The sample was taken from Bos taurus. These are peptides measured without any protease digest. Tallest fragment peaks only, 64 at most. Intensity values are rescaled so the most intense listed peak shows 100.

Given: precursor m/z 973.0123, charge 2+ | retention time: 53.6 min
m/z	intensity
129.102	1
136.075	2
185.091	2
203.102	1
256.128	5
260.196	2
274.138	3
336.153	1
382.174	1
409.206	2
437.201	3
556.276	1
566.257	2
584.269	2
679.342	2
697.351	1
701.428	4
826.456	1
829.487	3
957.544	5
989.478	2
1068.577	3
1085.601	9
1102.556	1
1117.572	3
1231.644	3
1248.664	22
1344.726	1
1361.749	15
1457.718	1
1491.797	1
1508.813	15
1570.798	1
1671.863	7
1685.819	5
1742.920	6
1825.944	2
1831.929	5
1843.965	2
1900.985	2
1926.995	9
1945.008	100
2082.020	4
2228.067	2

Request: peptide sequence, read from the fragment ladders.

The precursor at m/z 973.0123 with charge 2+ has a neutral mass of 1944.010 Da.

y ions, from the C-terminus, starting at water plus a proton (19.018):
y2 260.196: +241.178 = a gap that fits K + L/I (order open)
y(n) 701.428: +441.232 = a stretch of undetermined residues
y(n) 829.487: +128.059 = Q
y(n) 957.544: +128.057 = Q
y(n) 1085.601: +128.057 = Q
y(n) 1248.664: +163.063 = Y
y(n) 1361.749: +113.085 = L/I
y(n) 1508.813: +147.064 = F
y(n) 1742.920: +234.107 = a gap that fits A + Y, or F + S, or H + P (order open)
y(n) 1843.965: +101.045 = T
Between the last y ion and the whole peptide (MH+): 101.05 = T

b ladder, starting at 1.007 for a proton, read from the N-terminus:
b2 203.102: +202.095 = a gap that fits A + M, or C + V, or T + T (order open)
b3 274.138: +71.036 = A
b4 437.201: +163.063 = Y
b5 584.269: +147.068 = F
b6 697.351: +113.082 = L/I
b(n) 1457.718: +760.367 = a stretch of undetermined residues
b(n) 1570.798: +113.080 = L/I
b(n) 1685.819: +115.021 = D
Subtracting water and the last b ion from MH+: 241.19 = a gap that fits K + L/I (order open)

From b 1457.718, y 701.428 and the neutral mass: 213.12 = a gap that fits G + R, or N + V (order open)

Putting the steps together: TTAYFLYQQQ[213.12 Da]LD[241.178 Da]. This is not a full sequence. I and L are not distinguished.

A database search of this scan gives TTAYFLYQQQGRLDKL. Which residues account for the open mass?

GR weighs 213.123, for the gap of 213.12.
KL weighs 241.179, for the gap of 241.178.
Its calculated mass is 1944.011 Da, and the precursor gives 1944.010.

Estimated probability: 0.99
Peak labels:
- 136.075: immonium Y
- 185.091: b2-18
- 203.102: b2
- 256.128: b3-18
- 260.196: y2
- 274.138: b3
- 336.153: int. TAY
- 382.174: int. AYF
- 409.206: a4
- 437.201: b4
- 556.276: a5
- 566.257: b5-18
- 584.269: b5
- 679.342: b6-18
- 697.351: b6
- 701.428: y6
- 829.487: y7
- 957.544: y8
- 1068.577: y9-17
- 1085.601: y9
- 1231.644: y10-17
- 1248.664: y10
- 1344.726: y11-17
- 1361.749: y11
- 1457.718: b12
- 1491.797: y12-17
- 1508.813: y12
- 1570.798: b13
- 1685.819: b14
- 1742.920: y14
- 1825.944: y15-18
- 1843.965: y15
- 1945.008: precursor